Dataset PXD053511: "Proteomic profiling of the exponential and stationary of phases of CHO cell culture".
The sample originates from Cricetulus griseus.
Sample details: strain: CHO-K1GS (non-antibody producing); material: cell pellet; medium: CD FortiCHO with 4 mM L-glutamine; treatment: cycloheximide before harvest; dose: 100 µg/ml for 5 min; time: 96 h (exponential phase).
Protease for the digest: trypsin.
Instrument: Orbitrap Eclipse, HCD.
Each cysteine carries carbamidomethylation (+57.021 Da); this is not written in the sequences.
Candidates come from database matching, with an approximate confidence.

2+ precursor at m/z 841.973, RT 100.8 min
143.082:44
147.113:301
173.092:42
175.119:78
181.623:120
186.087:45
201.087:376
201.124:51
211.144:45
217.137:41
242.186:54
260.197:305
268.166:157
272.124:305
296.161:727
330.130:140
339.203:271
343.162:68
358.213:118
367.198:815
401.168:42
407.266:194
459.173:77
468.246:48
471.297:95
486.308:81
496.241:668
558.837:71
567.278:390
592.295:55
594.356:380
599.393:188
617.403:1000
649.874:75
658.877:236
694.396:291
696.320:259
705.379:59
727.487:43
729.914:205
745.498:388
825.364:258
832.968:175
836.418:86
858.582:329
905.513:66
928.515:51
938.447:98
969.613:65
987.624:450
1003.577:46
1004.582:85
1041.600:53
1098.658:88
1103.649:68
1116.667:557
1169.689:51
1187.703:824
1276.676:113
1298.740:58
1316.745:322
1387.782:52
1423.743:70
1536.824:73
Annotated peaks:
- 147.113: y1+
- 260.197: y2+
- 407.266: y3+
- 617.403: y5+
- 745.498: y6+
- 858.582: y7+
- 987.624: y8+
- 1116.667: y9+
- 558.837: y9++
- 1187.703: y10+
- 594.356: y10++
- 1316.745: y11+
- 658.877: y11++
- 1387.782: y12+
- 694.396: y12++
- 729.914: y13++
- 296.161: b3+
- 367.198: b4+
- 496.241: b5+
- 567.278: b6+
- 696.320: b7+
- 825.364: b8+
- 938.447: b9+
- 1276.676: b12+
- 1423.743: b13+
- 1536.824: b14+
- 242.186: y2-H2O+
- 969.613: y8-H2O+
- 1098.658: y9-H2O+
- 1169.689: y10-H2O+
- 1298.740: y11-H2O+
- 649.874: y11-H2O++
- 268.166: a3+
- 339.203: a4+
- 468.246: a5+
- 832.968: precursor-H2O++
- 143.082: AA internal
- 173.092: AE-CO internal
- 201.087: AE internal
- 211.144: PL internal
- 272.124: AAE internal
- 330.130: EAE internal
- 343.162: AAEA internal
- 358.213: PLF internal
- 401.168: AEAE internal
- 459.173: EAEE internal
- 471.297: PLFL internal
- 486.308: KPLF internal
Peptide: [-17.0265]-QLAAEAEELKPLFLK, probability 99%
Modified residues: cyclisation to pyroglutamate on the N-terminus | Chemical formula: C79H127N17O23 | Matched intensity: 91% | Measured neutral mass: 1681.931 Da